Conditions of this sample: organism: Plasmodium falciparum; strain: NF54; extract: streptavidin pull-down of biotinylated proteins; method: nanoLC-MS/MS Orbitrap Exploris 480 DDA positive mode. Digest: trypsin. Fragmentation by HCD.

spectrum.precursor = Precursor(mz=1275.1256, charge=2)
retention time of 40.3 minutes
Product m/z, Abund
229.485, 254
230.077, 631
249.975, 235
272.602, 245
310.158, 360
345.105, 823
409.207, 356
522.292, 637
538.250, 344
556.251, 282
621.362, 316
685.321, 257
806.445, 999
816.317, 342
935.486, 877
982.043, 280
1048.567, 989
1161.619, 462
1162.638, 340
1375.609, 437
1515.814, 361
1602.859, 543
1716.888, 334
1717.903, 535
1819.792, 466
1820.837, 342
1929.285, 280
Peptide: NDDINNFNSK(+226.08)IIEGQVLFDK
Confidence: fairly high, 90%
Alternative assignments: n/a
Modified residues: biotinylation on K10; Matched intensity: 65%; Bonds covered: 11 of 19; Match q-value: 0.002; Order not fixed by the main ion series: N1-D2, I4-F7, K10-I11, G14-Q15, F18-K20
Fragment matches:
m/z 230.077: b2
m/z 345.105: b3
m/z 409.207: y3
m/z 522.292: y4
m/z 556.251: internal NSK(+226.08)
m/z 621.362: y5
m/z 806.445: y7
m/z 816.317: b7-NH3
m/z 935.486: y8
m/z 1048.567: y9
m/z 1515.814: y11
m/z 1602.859: y12
m/z 1716.888: y13
m/z 1717.903: y13 13C